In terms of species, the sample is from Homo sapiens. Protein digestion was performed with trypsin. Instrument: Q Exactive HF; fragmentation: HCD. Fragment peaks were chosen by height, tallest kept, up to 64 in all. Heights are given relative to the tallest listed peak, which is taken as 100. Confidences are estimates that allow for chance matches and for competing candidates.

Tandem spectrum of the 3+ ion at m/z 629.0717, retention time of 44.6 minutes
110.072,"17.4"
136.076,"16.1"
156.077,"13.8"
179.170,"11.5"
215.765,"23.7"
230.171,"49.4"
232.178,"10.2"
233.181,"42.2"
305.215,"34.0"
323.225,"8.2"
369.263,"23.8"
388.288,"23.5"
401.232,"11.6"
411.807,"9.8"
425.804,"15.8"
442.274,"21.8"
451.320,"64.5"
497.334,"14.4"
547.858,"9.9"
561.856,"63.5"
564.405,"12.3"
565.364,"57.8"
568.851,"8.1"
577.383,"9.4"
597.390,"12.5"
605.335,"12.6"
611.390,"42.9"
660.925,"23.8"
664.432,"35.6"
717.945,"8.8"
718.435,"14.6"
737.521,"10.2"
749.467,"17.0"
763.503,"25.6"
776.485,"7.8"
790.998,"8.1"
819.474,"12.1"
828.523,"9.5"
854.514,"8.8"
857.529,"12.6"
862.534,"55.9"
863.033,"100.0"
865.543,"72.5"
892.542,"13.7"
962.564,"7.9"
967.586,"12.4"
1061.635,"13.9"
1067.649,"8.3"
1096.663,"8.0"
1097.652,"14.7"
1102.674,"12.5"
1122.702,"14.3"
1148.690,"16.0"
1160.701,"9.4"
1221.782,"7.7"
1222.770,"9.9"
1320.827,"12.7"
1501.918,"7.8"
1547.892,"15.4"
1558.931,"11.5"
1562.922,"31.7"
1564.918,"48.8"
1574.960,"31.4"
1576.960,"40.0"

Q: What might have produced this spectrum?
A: [+304.2071]-K[+304.2071]LE[+14.0157]EVVNK[+304.2071] 90%

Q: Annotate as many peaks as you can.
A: 305.215 (whole tag) | 369.263 (b(1)^2) | 425.804 (b(2)^2) | 451.320 (y(1)) | 497.334 (b(3)^2) | 561.856 (b(4)^2) | 565.364 (y(2)) | 611.390 (b(5)^2) | 660.925 (b(6)^2) | 664.432 (y(3)) | 717.945 (b(7)^2) | 737.521 (b(1)) | 763.503 (y(4)) | 892.542 (y(5)) | 1122.702 (b(4)) | 1148.690 (y(7)) | 1221.782 (b(5))

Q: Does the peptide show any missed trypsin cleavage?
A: 1 missed: after K1.